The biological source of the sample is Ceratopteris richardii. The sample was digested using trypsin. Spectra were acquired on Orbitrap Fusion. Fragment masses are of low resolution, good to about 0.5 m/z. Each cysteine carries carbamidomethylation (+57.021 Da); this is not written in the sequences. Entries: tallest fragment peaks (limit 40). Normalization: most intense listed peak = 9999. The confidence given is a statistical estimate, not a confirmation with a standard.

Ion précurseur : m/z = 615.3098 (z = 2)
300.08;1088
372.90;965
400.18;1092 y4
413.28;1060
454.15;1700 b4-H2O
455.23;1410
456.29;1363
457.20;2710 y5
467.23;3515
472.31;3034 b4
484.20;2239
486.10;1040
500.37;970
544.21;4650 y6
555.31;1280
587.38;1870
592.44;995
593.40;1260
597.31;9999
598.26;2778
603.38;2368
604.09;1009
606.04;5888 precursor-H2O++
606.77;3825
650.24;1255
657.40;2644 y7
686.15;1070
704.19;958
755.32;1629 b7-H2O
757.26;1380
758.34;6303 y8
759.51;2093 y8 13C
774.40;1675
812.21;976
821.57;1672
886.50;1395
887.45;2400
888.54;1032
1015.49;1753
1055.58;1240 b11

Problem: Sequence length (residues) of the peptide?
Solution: 12 amino acid residues.

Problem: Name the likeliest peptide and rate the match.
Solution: EENVTLSGPGAR, probability 0.99

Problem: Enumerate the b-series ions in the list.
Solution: b4 and b11.

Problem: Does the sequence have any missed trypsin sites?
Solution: No site was missed.

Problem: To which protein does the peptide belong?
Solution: 40S ribosomal protein S14 (KP509_07G088800, A0A8T2UKG4), residues 12 to 23 (not unique: other genes encoding it, 2).